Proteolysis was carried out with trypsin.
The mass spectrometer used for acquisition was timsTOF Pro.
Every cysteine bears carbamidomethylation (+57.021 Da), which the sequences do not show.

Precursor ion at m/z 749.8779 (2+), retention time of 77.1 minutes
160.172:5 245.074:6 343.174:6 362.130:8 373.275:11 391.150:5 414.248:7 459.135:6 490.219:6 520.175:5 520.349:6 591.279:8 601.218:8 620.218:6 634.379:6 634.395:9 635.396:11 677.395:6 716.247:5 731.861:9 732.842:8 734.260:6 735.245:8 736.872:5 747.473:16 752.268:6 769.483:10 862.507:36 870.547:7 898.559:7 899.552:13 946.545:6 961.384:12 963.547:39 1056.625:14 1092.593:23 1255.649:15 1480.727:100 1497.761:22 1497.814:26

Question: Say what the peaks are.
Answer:
- y3, 373.275
- y4, 520.349
- b5-NH3, 620.218
- y5, 634.395
- b6-H2O, 734.260
- b6-NH3, 735.245
- y6, 747.473
- b6, 752.268
- y7, 862.507
- b8-H2O, 961.384
- y8, 963.547
- y9, 1092.593
- y10, 1255.649

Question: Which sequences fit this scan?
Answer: QDYETDINFLLK
P(correct): 0.99
Other possibilities: none in contention

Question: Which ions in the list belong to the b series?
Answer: b6.

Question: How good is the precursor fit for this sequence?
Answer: From the calculated m/z, 749.8748, an error of +4.1 ppm follows.